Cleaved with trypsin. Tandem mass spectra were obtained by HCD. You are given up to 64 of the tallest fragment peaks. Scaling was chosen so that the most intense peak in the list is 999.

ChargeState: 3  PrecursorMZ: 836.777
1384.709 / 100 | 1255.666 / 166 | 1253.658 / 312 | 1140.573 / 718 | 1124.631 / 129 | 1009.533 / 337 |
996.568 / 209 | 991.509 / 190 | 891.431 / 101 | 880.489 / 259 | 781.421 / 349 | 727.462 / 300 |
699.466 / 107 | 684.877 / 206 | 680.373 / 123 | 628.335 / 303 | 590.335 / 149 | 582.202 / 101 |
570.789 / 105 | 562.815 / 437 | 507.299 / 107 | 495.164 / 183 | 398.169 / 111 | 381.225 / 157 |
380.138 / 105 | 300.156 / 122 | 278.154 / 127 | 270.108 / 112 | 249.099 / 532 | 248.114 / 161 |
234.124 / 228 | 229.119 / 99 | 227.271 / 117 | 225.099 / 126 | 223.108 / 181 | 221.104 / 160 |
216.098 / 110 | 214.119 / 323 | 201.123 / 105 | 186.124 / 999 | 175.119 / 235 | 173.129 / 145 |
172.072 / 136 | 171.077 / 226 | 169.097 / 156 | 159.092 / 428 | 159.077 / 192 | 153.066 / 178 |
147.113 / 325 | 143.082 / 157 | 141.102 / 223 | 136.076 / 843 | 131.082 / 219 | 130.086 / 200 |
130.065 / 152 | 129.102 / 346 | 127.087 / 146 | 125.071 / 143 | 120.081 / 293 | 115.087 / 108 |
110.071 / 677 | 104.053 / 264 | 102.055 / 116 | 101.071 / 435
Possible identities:
- FKRPVVPGDQMIMEVTFEKTR (99%)
Modifications: none; Molecular formula: C112H182N30O31S2; Calculated monoisotopic mass: 2507.3029 Da; Intensity explained: 38%; Bonds covered: 10 of 20; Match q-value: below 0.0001; Residues the ladder does not order: F1-V6, P7-D9, F17-T20
Annotation: 101.071 -> imm Q | 102.055 -> imm E | 104.053 -> imm M | 120.081 -> imm F | 175.119 -> y1 | 270.108 -> internal-PGD | 398.169 -> internal-PGDQ | 562.815 -> b10++ | 570.789 -> y9++ | 628.335 -> b11++ | 680.373 -> y5 | 684.877 -> b12++ | 699.466 -> a6 | 727.462 -> b6 | 781.421 -> y6 | 880.489 -> y7 | 891.431 -> y15++ | 996.568 -> b9 | 1009.533 -> y8 | 1124.631 -> b10 | 1140.573 -> y9 | 1253.658 -> y10 | 1255.666 -> b11 | 1384.709 -> y11